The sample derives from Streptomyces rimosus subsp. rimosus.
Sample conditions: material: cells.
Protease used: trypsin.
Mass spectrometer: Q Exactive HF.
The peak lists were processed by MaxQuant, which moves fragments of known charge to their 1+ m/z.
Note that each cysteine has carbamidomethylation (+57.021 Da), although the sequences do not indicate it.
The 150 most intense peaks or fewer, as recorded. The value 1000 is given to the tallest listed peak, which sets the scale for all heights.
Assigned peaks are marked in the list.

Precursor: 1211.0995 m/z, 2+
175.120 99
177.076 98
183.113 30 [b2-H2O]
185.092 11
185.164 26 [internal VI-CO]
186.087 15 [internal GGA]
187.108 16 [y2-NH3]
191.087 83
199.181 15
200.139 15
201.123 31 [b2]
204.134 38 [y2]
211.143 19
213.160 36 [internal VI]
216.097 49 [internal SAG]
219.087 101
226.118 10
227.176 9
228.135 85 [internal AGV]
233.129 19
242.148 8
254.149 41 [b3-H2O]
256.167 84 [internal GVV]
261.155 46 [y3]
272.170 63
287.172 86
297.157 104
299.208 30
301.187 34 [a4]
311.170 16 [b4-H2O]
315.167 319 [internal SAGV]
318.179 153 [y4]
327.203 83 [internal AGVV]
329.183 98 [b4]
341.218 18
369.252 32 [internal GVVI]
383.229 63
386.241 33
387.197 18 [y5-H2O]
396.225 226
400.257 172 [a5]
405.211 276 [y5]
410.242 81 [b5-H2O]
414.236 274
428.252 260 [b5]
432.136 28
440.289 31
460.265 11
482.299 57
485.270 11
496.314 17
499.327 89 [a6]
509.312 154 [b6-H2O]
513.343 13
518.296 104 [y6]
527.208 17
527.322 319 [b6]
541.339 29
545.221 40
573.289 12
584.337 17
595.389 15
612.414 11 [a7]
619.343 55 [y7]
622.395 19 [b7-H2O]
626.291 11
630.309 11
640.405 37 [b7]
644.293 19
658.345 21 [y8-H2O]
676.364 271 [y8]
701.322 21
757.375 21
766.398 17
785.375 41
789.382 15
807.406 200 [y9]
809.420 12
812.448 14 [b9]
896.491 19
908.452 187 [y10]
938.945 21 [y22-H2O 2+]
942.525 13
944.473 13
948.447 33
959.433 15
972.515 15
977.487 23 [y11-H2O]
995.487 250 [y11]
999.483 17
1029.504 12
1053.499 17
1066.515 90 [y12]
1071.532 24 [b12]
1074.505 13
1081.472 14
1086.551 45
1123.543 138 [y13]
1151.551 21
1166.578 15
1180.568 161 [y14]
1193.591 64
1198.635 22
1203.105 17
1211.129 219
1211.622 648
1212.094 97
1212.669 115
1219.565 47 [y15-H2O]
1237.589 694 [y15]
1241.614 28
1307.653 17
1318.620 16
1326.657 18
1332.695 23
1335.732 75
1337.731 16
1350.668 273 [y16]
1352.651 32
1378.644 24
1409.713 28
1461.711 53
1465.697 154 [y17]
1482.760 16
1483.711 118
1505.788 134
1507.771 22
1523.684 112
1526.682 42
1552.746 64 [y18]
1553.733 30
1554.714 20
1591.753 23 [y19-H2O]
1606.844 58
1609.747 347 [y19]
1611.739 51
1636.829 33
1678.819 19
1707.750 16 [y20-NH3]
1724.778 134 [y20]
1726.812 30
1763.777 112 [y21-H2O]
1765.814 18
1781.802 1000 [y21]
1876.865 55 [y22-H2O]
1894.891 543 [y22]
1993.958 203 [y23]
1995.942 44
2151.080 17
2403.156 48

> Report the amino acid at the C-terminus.
That is lysine (K).

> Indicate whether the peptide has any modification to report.
No, nothing to report.

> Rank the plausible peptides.
ISAGVVIGDGSDIGGGASTMGTLSGGGK
Estimated confidence: firm, 99%
Also possible: none found

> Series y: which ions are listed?
y2, y3, y4, y5, y6, y7, y8, y9, y10, y11, y12, y13, y14, y15, y16, y17, y18, y19, y20, y21, y22 and y23.

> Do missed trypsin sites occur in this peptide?
No site was missed.